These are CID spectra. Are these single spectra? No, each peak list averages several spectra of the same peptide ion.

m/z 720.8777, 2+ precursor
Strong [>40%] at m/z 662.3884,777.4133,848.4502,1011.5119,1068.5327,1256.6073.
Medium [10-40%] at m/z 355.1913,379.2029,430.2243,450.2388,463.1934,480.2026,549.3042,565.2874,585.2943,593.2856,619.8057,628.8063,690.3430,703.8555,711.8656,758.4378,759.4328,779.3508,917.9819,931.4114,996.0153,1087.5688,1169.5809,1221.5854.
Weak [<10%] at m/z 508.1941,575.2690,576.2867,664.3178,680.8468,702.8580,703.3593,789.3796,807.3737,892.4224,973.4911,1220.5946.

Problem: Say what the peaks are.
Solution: b(4)-H2O+ at 355.1913, y(3)+ at 379.2029, b(5)+ at 430.2243, y(4)+ at 450.2388, y(5)+ at 549.3042, a(6)+ at 565.2874, b(6)-H2O+ at 575.2690, y(11)-H2O++ at 576.2867, y(11)++ at 585.2943, b(6)+ at 593.2856, y(12)-H2O++ at 619.8057, y(12)++ at 628.8063, y(6)+ at 662.3884, b(7)+ at 664.3178, p-H2O++ at 711.8656, y(7)+ at 777.4133, b(8)+ at 779.3508, y(8)+ at 848.4502, b(9)+ at 892.4224, b(10)-H2O+ at 973.4911, y(9)+ at 1011.5119, y(10)+ at 1068.5327, y(11)+ at 1169.5809, y(12)+ at 1256.6073

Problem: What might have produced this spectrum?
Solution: AISTGYADLVAFGR
Assignment confidence: almost certain, 99%

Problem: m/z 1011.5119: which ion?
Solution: m/z 1011.5119, ion y(9)+, the last 9 residues (YADLVAFGR), charge 1+.

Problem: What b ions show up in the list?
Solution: b5, b6, b7, b8 and b9.

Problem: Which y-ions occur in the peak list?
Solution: y3, y4, y5, y6, y7, y8, y9, y10, y11 and y12.